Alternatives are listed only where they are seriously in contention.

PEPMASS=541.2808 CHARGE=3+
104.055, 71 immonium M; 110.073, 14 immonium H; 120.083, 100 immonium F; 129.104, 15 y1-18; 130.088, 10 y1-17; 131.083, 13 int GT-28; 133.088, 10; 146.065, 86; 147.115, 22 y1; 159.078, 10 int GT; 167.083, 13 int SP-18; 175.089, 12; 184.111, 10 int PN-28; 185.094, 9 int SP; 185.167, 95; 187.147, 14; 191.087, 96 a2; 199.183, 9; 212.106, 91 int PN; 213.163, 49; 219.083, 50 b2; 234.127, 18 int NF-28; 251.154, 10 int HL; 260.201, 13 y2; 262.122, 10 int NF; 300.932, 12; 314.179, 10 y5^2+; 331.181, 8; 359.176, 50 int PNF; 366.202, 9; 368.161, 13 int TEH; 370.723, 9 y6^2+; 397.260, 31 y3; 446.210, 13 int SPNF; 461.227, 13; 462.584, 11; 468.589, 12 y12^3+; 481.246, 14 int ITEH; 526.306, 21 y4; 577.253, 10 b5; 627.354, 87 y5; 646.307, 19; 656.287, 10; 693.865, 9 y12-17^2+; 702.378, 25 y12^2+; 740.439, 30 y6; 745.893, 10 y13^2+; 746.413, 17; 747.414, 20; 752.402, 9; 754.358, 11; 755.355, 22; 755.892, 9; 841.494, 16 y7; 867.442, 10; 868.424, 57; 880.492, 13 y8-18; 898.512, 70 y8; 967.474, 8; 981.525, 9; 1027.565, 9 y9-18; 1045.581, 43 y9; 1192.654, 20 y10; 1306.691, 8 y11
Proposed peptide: MSPNFFGTITEHLK [99%]
Mods: none | Elemental formula: C74H112N18O21S | Theoretical neutral mass: 1620.7970 Da | Share of listed intensity explained: 68% | Cleavages seen: 13 of 13 | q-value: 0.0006 | Order not fixed by the main ion series: none

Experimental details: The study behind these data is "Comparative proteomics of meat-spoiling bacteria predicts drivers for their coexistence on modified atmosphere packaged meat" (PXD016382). Recorded for this sample: material: bacterial cells; medium: meat simulation medium; time: exponential growth phase. Proteins were proteolysed with trypsin. Instrument used: Q Exactive HF-X. Fragmentation used: HCD.